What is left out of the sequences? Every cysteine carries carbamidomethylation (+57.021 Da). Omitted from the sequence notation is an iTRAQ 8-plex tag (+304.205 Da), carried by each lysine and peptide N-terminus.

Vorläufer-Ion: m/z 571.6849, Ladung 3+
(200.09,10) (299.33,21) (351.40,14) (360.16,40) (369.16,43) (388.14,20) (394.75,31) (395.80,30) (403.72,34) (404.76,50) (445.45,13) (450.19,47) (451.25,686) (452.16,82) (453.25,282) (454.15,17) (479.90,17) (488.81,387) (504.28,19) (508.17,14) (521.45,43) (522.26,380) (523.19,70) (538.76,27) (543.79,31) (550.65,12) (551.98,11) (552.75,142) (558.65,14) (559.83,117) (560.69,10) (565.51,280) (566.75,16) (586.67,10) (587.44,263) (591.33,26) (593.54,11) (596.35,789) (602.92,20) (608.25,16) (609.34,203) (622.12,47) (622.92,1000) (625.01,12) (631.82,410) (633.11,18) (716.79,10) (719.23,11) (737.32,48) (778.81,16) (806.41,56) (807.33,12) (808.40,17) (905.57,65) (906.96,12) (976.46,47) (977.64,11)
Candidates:
1. ISSTIVAQSAK	almost certain, 99%
Calculated mass: 1712.0294 Da
Explained intensity: 86%
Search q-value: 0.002
Marked peaks: 369.16 y4++ | 394.75 b5-H2O++ | 403.72 b5++ | 404.76 y5++ | 451.25 y1 | 452.16 y1 M+1 | 453.25 b6++ | 488.81 b7++ | 522.26 y2 | 523.19 y2 M+1 | 543.79 b8-H2O++ | 565.51 p-H2O+++ | 587.44 b9-H2O++ | 591.33 y3-H2O | 596.35 b9++ | 609.34 y3 | 622.92 b10-H2O++ | 631.82 b10++ | 737.32 y4 | 806.41 b5 | 807.33 b5 M+1 | 808.40 y5 | 905.57 b6 | 976.46 b7 | 977.64 b7 M+1

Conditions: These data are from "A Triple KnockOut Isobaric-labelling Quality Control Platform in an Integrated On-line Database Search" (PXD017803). Source species: Saccharomyces cerevisiae. Protein digestion was performed with trypsin. Fragmentation was done with CID. Fragments were measured at unit resolution, so match them within 0.5 m/z.